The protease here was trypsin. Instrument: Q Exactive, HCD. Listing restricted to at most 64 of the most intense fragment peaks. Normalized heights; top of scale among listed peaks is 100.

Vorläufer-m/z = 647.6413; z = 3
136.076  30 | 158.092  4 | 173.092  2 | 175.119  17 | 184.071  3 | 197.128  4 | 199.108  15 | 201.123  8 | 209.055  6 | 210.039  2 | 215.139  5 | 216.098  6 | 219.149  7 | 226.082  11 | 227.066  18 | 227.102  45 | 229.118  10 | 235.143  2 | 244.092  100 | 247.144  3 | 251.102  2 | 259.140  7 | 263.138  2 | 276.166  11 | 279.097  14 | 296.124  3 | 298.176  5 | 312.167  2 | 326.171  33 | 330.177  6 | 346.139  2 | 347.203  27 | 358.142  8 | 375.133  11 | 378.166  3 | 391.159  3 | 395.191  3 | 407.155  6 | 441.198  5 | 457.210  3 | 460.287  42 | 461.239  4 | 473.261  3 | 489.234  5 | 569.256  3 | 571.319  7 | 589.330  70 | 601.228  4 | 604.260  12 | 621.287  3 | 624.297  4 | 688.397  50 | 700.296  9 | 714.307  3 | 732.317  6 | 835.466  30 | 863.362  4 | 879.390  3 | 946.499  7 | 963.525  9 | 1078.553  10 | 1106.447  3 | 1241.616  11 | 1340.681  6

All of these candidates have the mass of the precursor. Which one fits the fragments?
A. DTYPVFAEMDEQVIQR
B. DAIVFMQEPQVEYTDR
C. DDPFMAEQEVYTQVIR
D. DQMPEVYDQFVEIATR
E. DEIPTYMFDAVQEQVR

D
Series b and y, matched ions: 1 for A, 1 for B, 1 for C, 17 for D and 2 for E.

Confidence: 99%
Assigned peaks:
imm. Y 136.076
y1-17 158.092
internal-AT 173.092
y1 175.119
internal-PE-28 199.108
internal-EV-28 201.123
a2 216.098
internal-FV-28 219.149
b2-18 226.082
b2-17 227.066
internal-PE 227.102
internal-EV 229.118
internal-VY-28 235.143
b2 244.092
internal-FV 247.144
internal-YD-28 251.102
y2-17 259.140
internal-VY 263.138
y2 276.166
internal-YD 279.097
internal-PEV 326.171
y3-17 330.177
y3 347.203
internal-MPE 358.142
b3 375.133
internal-VYD 378.166
internal-DQF 391.159
internal-YDQ 407.155
internal-MPEV 457.210
y4 460.287
y8-18^2+ 473.261
internal-PEVY 489.234
y5-18 571.319
y5 589.330
b5 601.228
internal-PEVYD 604.260
y6 688.397
b6 700.296
internal-PEVYDQ 732.317
y7 835.466
b7 863.362
y8-17 946.499
y8 963.525
y9 1078.553
b9 1106.447
y10 1241.616
y11 1340.681